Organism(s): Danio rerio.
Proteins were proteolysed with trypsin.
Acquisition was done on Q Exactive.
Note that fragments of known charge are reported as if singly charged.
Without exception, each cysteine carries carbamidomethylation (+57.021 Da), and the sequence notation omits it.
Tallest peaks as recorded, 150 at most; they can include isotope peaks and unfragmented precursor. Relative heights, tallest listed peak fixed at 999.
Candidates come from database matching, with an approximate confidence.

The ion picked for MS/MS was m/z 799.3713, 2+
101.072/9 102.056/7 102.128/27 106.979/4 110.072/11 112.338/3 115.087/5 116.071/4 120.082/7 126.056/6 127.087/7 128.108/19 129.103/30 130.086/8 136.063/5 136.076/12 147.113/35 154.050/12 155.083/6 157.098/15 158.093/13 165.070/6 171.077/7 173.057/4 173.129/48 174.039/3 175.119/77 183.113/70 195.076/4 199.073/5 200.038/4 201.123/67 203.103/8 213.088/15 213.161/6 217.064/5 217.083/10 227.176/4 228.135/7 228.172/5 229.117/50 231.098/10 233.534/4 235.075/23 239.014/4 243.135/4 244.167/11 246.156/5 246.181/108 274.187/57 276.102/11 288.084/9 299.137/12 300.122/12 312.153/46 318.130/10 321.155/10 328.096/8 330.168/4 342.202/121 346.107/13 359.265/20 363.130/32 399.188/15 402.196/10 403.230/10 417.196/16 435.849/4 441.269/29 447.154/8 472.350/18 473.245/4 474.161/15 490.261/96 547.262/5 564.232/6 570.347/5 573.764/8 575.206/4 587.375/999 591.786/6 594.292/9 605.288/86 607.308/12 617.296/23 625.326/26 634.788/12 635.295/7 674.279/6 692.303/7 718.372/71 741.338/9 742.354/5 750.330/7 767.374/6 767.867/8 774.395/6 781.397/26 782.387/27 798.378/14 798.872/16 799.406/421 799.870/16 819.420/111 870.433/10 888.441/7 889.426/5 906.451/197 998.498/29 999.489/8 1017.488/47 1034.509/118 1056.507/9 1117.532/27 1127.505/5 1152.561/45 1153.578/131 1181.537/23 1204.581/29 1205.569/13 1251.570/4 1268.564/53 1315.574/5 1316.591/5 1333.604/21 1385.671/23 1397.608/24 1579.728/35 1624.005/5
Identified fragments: 906.451 = y8, 1034.509 = y9, 819.420 = y7, 490.261 = y4, 605.288 = y5, 175.119 = y1, 718.372 = y6, 183.113 = b2-18, 201.123 = b2, 274.187 = y2, 173.129 = a2, 1017.488 = y9-17, 312.153 = b3-18, 363.130 = internal SM[Oxidation]Q, 1204.581 = y11-64, 1397.608 = y12, 1181.537 = y10, 417.196 = b4, 399.188 = b4-18, 158.093 = y1-17, 634.788 = y11^2, 403.230 = y3, 318.130 = internal TES, 101.072 = Imm-Q, 635.295 = y11^2+i, 888.441 = y8-18, 102.056 = Imm-E, 564.232 = b5, 767.374 = precursor-64^2, 674.279 = b6-18, 889.426 = y8-17, 330.168 = b3
Interpretation: VTESM[Oxidation]QSTLDSEVR
Match probability: 99%
Elemental formula: C63H108N18O28S | Precursor mass error: -1.3 ppm | Share of listed intensity explained: 31% | Taxon: Danio rerio | Measured neutral mass: 1596.728 Da | Order not fixed by the main ion series: V1-T2